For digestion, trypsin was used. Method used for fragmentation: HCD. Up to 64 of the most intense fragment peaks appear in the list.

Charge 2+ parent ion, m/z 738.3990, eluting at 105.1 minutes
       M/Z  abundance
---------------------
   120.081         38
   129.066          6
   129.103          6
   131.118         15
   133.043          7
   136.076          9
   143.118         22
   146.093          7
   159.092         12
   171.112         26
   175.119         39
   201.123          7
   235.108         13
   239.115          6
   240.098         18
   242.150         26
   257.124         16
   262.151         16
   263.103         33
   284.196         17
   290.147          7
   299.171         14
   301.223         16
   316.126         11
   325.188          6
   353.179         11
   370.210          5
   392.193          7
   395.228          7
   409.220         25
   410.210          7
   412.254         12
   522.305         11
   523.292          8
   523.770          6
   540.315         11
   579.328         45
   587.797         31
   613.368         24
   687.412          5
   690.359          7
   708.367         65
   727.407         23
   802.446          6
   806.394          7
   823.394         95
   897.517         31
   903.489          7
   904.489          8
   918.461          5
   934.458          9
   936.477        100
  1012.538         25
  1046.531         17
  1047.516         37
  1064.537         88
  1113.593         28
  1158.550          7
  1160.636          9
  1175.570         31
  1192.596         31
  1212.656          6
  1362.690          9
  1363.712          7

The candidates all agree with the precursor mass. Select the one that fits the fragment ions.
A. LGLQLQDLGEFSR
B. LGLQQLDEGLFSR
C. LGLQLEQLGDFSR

Answer: B, LGLQQLDEGLFSR.

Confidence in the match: almost certain, 99%
Annotated peaks: {"y_1": 175.119, "y_2": 262.151, "y_3": 409.220, "y_4": 522.305, "y_5": 579.328, "y_6": 708.367, "y_7": 823.394, "y_8": 936.477, "y_9": 1064.537, "y_10": 1192.596, "y_12": 1362.690, "b_2": 171.112, "b_3": 284.196, "b_4": 412.254, "b_5": 540.315, "y_3-17": 392.193, "y_6-18": 690.359, "y_8-18": 918.461, "y_9-18": 1046.531, "y_9-17": 1047.516, "y_9-18^2+": 523.770, "y_10-17": 1175.570, "y_10-18^2+": 587.797, "b_4-17": 395.228, "b_5-17": 523.292, "a_2": 143.118, "internal FS": 235.108, "internal LQ": 242.150, "internal QQ": 257.124, "internal GLQ": 299.171, "internal LQQ": 370.210, "F immonium": 120.081}